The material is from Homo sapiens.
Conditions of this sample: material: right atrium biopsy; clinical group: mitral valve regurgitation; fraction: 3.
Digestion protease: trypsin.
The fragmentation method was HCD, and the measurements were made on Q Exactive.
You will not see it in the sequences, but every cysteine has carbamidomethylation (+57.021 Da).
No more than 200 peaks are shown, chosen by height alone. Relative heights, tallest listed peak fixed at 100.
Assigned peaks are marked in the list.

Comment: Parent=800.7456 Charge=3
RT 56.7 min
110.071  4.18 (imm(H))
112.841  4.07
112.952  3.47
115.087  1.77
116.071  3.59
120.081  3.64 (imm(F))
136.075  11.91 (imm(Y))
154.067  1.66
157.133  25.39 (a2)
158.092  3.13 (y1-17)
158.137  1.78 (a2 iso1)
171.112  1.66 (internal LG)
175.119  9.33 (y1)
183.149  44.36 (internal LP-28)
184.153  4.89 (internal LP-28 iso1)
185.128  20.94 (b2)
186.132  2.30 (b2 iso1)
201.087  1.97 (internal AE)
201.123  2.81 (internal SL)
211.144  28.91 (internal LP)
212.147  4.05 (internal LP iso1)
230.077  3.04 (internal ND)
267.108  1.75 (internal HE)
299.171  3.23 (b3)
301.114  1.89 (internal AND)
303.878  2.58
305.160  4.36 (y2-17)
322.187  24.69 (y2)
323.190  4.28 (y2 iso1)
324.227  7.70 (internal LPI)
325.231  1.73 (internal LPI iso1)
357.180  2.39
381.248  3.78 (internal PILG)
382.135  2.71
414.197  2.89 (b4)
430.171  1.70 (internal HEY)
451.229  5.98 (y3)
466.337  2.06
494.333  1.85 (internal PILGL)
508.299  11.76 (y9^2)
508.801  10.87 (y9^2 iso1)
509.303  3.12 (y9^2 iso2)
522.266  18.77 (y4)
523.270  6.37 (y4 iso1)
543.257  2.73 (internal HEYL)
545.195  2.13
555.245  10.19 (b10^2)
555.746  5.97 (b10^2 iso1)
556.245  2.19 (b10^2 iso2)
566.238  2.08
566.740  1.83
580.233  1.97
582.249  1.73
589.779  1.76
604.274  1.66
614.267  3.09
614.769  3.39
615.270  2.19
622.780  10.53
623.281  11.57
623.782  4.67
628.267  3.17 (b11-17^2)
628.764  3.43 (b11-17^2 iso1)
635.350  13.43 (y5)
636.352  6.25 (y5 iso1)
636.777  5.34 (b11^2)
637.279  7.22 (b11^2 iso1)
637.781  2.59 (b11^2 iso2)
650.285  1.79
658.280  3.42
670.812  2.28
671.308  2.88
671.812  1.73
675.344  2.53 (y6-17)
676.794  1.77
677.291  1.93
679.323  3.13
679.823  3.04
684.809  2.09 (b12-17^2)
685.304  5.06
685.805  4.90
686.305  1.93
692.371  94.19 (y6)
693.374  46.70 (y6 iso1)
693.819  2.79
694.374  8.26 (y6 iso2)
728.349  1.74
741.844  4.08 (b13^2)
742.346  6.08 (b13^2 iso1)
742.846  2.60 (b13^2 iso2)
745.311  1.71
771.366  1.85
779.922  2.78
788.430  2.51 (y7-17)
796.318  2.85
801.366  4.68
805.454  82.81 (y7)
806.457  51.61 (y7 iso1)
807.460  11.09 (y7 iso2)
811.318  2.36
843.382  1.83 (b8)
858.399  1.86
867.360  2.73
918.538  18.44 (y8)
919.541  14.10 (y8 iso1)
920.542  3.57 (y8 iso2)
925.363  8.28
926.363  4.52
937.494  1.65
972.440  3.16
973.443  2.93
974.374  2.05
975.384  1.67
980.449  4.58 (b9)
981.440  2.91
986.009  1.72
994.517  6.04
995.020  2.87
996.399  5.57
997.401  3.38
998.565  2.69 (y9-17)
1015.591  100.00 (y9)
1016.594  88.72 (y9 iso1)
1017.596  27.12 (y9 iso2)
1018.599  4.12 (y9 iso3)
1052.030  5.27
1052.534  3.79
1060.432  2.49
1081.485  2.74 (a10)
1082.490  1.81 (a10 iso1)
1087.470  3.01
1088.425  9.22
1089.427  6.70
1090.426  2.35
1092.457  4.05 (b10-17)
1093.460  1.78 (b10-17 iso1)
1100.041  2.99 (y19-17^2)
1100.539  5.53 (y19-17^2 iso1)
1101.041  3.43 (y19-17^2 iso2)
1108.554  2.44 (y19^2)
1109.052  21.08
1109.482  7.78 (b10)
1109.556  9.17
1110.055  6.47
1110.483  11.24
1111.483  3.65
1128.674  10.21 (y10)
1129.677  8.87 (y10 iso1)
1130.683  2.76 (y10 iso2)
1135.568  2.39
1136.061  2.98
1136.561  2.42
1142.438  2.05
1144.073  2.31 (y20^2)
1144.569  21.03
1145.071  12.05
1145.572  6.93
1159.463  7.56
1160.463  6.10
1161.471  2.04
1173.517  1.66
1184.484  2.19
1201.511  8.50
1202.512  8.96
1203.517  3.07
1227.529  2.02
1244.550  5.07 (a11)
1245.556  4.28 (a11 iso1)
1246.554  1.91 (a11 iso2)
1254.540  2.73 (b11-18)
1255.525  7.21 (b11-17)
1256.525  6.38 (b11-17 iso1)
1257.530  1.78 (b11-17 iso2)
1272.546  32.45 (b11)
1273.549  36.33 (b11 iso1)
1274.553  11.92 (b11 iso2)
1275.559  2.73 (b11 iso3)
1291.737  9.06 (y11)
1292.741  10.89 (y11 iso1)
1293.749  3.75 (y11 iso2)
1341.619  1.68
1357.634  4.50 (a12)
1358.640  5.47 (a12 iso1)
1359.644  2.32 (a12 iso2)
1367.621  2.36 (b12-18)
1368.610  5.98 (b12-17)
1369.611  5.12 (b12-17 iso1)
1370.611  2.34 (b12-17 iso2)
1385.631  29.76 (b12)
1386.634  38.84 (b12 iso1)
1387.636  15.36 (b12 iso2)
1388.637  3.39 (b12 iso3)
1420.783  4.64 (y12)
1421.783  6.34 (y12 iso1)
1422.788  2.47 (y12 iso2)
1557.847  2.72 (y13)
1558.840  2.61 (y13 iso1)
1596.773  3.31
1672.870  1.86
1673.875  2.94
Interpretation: IANDN(+0.98)SLNHEYLPILGLAEFR (confidence 55%) or IANDNSLN(+0.98)HEYLPILGLAEFR (confidence 40%)
Protein's organism: Homo sapiens
Neutral mass: 2399.215 Da